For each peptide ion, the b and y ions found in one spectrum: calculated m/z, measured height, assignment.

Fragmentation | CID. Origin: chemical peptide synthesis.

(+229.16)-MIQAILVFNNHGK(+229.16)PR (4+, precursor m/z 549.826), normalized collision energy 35
	272.172 ... 1 [y2]
	343.729 ... 3 [y4²⁺]
	361.211 ... 1 [b1]
	400.226 ... 5 [y8³⁺]
	412.259 ... 2 [y5²⁺]
	433.249 ... 13 [y9³⁺]
	469.280 ... 2 [y6²⁺]
	470.944 ... 28 [y10³⁺]
	474.295 ... 4 [b2]
	508.638 ... 11 [y11³⁺]
	526.302 ... 16 [y7²⁺]
	532.318 ... 3 [y12³⁺]
	599.836 ... 74 [y8²⁺]
	602.353 ... 10 [b3]
	642.378 ... 4 [b13³⁺]
	649.370 ... 91 [y9²⁺]
	673.390 ... 45 [b4]
	674.729 ... 17 [b14³⁺]
	705.912 ... 100 [y10²⁺]
	755.924 ... 2 [b11²⁺]
	762.454 ... 8 [y11²⁺]
	786.474 ... 27 [b5]
	797.973 ... 8 [y12²⁺]
	899.559 ... 8 [b6]
	998.627 ... 1 [b7]

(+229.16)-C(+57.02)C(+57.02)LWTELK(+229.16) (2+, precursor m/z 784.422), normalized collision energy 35
	376.276 ... 58 [y1]
	390.201 ... 34 [b1]
	489.360 ... 84 [y2]
	550.232 ... 56 [b2]
	618.402 ... 42 [y3]
	663.316 ... 79 [b3]
	719.450 ... 100 [y4]
	849.395 ... 69 [b4]
	905.529 ... 99 [y5]
	950.443 ... 36 [b5]
	1018.613 ... 37 [y6]
	1079.485 ... 92 [b6]
	1178.644 ... 47 [y7]
	1192.569 ... 43 [b7]

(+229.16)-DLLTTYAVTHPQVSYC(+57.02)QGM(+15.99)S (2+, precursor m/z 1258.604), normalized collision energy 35
	438.165 ... 1 [y4]
	458.281 ... 11 [b2]
	571.365 ... 19 [b3]
	598.196 ... 6 [y5]
	655.269 ... 2 [y11²⁺]
	672.413 ... 15 [b4]
	721.398 ... 2 [b11²⁺]
	755.327 ... 13 [y13²⁺]
	761.259 ... 5 [y6]
	773.461 ... 15 [b5]
	785.427 ... 11 [b12²⁺]
	834.962 ... 20 [b13²⁺]
	848.291 ... 6 [y7]
	872.377 ... 2 [y15²⁺]
	878.478 ... 7 [b14²⁺]
	922.901 ... 1 [y16²⁺]
	936.524 ... 30 [b6]
	947.360 ... 5 [y8]
	960.009 ... 7 [b15²⁺]
	973.425 ... 2 [y17²⁺]
	1007.561 ... 71 [b7]
	1040.025 ... 18 [b16²⁺]
	1075.418 ... 4 [y9]
	1086.509 ... 3 [y19²⁺]
	1104.054 ... 37 [b17²⁺]
	1106.630 ... 87 [b8]
	1132.565 ... 29 [b18²⁺]
	1172.471 ... 100 [y10]
	1206.082 ... 24 [b19²⁺]
	1207.677 ... 56 [b9]
	1309.530 ... 14 [y11]
	1344.736 ... 47 [b10]
	1410.578 ... 21 [y12]
	1441.789 ... 1 [b11]
	1509.646 ... 10 [y13]
	1569.847 ... 10 [b12]
	1580.683 ... 10 [y14]
	1668.916 ... 22 [b13]
	1743.746 ... 6 [y15]
	1755.948 ... 5 [b14]
	1844.794 ... 4 [y16]
	1919.011 ... 5 [b15]
	1945.842 ... 6 [y17]

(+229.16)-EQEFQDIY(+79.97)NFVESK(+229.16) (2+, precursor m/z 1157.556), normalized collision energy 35
	359.213 ... 10 [b1]
	376.276 ... 45 [y1]
	463.308 ... 35 [y2]
	487.271 ... 14 [b2]
	592.350 ... 30 [y3]
	598.284 ... 5 [y7²⁺]
	616.314 ... 29 [b3]
	654.826 ... 4 [y8²⁺]
	691.419 ... 16 [y4]
	712.339 ... 3 [y9²⁺]
	763.382 ... 21 [b4]
	776.368 ... 1 [y10²⁺]
	838.487 ... 16 [y5]
	891.441 ... 49 [b5]
	914.424 ... 12 [y12²⁺]
	952.530 ... 40 [y6]
	978.453 ... 15 [y13²⁺]
	1006.468 ... 100 [b6]
	1119.552 ... 65 [b7]
	1195.560 ... 36 [y7]
	1308.644 ... 46 [y8]
	1362.582 ... 16 [b8]
	1423.671 ... 26 [y9]
	1476.625 ... 20 [b9]
	1551.729 ... 6 [y10]
	1623.693 ... 14 [b10]
	1698.798 ... 18 [y11]
	1722.761 ... 23 [b11]
	1827.840 ... 3 [y12]
	1851.804 ... 16 [b12]
	1938.836 ... 18 [b13]

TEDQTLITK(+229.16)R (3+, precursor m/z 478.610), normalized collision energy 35
	175.119 ... 2 [y1]
	231.098 ... 9 [b2]
	317.216 ... 5 [y3²⁺]
	346.124 ... 2 [b3]
	373.758 ... 5 [y4²⁺]
	430.300 ... 5 [y5²⁺]
	474.183 ... 5 [b4]
	544.853 ... 12 [y7²⁺]
	575.231 ... 3 [b5]
	602.367 ... 100 [y8²⁺]
	630.356 ... 2 [b9²⁺]
	666.888 ... 6 [y9²⁺]